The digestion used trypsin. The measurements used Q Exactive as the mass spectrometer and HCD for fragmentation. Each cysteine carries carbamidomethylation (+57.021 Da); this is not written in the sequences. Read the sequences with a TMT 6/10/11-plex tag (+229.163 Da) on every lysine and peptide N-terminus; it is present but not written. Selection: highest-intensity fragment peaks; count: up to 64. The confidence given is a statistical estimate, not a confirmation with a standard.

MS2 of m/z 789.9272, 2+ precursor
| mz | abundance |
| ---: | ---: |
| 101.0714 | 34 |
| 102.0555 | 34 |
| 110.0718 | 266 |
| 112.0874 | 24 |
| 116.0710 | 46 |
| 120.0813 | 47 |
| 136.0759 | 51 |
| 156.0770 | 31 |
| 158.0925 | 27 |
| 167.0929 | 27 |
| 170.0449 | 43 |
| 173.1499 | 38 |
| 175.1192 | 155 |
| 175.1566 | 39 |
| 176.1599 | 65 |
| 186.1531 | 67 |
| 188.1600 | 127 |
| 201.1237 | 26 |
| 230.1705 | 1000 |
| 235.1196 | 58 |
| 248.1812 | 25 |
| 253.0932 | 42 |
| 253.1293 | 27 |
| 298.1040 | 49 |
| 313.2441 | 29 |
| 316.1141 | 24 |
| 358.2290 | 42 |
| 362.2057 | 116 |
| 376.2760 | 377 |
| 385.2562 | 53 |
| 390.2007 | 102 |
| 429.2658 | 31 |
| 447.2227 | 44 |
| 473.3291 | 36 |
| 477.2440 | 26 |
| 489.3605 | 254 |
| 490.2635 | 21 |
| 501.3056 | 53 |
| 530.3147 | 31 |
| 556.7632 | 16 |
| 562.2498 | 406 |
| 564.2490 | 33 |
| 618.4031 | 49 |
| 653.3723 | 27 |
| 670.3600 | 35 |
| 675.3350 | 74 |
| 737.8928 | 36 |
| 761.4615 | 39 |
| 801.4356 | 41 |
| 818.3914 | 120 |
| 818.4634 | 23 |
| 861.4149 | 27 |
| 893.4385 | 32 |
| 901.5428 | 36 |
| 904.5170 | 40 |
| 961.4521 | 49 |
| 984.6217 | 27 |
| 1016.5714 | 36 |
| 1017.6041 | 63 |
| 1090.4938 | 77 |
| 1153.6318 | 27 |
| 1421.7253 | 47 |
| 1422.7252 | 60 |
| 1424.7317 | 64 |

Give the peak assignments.
E immonium = 102.0555; intact tag = 230.1705; a1+ = 362.2057; y1+ = 376.2760; b1+ = 390.2007; b2+ = 447.2227; y2+ = 489.3605; b3+ = 562.2498; y3+ = 618.4031; b4+ = 675.3350; y4+ = 761.4615; b5+ = 818.3914; y5+ = 904.5170; b6+ = 961.4521; y6+ = 1017.6041; b7+ = 1090.4938

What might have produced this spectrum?
CGDLE(+14.02)E(+14.02)ELK, 90%

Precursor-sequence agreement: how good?
The calculated m/z comes out at 789.9261, for an error of +1.4 ppm.

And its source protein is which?
Tropomyosin beta chain (Tpm2, P58774), residues 190 to 198; number of other genes with the same peptide: 1.

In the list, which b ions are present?
b1, b2, b3, b4, b5, b6 and b7.

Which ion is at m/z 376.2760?
Ion: y1+. m/z: 376.2760. Corresponds to the last residue (K), charge 1+.